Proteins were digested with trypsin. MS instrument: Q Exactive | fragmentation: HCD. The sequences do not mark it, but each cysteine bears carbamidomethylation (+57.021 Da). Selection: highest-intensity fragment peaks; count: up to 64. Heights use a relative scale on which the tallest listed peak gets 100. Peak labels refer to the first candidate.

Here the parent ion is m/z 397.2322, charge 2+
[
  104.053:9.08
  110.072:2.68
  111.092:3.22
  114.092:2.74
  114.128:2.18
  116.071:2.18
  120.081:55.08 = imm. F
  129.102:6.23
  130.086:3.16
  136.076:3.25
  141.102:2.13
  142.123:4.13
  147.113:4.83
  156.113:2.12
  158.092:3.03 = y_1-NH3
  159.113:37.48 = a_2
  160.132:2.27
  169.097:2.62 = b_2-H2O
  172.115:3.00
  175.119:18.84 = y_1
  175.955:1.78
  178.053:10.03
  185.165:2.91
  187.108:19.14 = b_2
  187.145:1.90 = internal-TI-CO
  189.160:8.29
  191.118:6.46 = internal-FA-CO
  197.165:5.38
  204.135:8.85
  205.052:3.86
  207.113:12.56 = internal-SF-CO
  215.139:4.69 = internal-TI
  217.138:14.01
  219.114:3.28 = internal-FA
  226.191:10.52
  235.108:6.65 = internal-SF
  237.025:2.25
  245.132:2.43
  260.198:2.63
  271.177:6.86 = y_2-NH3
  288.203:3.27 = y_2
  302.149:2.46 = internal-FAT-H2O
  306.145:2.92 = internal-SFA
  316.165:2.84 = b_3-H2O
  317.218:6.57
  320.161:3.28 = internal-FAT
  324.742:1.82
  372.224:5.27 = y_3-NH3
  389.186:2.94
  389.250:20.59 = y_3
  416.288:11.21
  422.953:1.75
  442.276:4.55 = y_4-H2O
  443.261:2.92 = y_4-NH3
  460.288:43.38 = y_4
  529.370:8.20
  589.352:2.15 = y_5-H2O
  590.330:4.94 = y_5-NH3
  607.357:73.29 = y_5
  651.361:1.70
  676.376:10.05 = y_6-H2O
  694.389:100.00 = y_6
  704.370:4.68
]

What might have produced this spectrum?
1) VSFATIR	99%

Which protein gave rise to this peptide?
Signal transducer and activator of transcription 1-alpha/beta (STAT1, P42224), residues 50 to 56.

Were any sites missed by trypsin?
No, none.